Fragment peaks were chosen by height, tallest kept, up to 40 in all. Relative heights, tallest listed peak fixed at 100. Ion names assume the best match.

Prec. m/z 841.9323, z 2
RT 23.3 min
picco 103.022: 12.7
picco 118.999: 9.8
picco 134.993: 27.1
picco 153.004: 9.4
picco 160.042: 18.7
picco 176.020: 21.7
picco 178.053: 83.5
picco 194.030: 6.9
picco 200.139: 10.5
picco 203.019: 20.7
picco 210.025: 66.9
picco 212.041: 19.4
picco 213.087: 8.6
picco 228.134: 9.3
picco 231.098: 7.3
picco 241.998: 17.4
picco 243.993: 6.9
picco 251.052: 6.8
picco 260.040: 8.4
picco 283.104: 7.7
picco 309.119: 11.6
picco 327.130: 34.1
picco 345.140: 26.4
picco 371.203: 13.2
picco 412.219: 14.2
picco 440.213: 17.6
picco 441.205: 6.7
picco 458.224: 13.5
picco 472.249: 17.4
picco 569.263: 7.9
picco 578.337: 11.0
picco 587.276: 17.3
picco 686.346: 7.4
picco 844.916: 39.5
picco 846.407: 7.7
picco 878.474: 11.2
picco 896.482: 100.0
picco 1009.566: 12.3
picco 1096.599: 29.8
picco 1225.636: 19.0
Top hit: no reliable match
Measured neutral mass: 1681.850 Da

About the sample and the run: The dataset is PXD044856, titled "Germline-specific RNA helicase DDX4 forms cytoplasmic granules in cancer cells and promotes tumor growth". Origin (species): Homo sapiens. Immunoprecipitation with anti-DDX4 or control IgG; peptides separated on a 15 cm C18 nano-column with a 40 min gradient on Easy-nLC1200 coupled to Q Exactive HF, data-dependent top-10 HCD. Conditions of this sample: treatment: anti-DDX4 immunoprecipitation; extract: immunoprecipitate. Protein digestion was performed with trypsin. The fragmentation method was HCD.